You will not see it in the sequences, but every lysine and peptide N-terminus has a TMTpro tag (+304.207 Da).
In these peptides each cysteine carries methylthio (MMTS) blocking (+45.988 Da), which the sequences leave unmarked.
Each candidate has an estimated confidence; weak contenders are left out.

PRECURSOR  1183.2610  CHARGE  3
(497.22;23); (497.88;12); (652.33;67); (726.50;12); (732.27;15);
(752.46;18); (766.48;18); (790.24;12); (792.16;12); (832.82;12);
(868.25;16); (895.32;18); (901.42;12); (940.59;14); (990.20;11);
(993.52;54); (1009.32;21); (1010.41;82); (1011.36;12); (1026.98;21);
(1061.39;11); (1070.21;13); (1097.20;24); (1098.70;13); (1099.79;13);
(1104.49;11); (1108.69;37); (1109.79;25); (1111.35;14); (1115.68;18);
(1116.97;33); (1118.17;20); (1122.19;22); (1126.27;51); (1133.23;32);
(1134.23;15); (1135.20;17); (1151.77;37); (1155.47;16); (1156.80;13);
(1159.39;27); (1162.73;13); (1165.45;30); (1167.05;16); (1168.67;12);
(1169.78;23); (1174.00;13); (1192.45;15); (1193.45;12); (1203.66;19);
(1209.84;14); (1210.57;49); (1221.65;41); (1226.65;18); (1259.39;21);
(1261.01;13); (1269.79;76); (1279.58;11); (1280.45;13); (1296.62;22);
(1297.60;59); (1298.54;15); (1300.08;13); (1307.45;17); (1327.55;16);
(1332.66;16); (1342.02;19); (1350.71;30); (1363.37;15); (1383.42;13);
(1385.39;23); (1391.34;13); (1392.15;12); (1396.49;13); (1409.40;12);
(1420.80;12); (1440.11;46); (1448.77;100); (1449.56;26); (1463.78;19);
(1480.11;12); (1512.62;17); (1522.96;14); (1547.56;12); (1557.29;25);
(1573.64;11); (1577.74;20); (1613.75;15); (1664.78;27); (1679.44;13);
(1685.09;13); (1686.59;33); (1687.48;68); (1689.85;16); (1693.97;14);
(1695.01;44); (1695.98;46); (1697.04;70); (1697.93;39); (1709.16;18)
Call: MTN(deam)NEDSLSPTSSTLSNLELDAAEKDR, good; alternatively MTNN(deam)EDSLSPTSSTLSNLELDAAEKDR, speculative
Formula: C134[13C]14H245N35[15N]4O58S | Error: +3.4 ppm | Backbone bonds with an ion: 15 of 26 | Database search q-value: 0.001 | Protein: Myocardin-related transcription factor B (MRTFB, Q9ULH7) | Organism: Homo sapiens | Neutral mass: 3546.761 Da
Fragment assignments for the leading candidate: 993.52 y6, 1108.69 y7 +D, 1221.65 y8 +L, 1350.71 y9 +E, 1463.78 y10 +L, 1577.74 y11 +N, 1664.78 y12 +S, 1026.98 y16++, 1126.27 y18++ +PT, 1169.78 y19++ +S, 1226.65 y20++ +L, 1269.79 y21++ +S, 1448.77 y24++ +NED, 652.33 b3 +MTN(deam), 895.32 b5 +NE, 1010.41 b6 +D, 1210.57 b8 +SL, 1297.60 b9 +S, 1687.48 b26++, 1203.66 y8-H2O, 1332.66 y9-H2O, 1279.58 b9-H2O, 1011.36 b6 isotope, 1109.79 y7 isotope, 1298.54 b9 isotope

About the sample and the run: The analysed material came from Homo sapiens. The proteins had been digested by trypsin. These are CID spectra acquired on Orbitrap Fusion Lumos. Fragment tolerance: 0.5 m/z.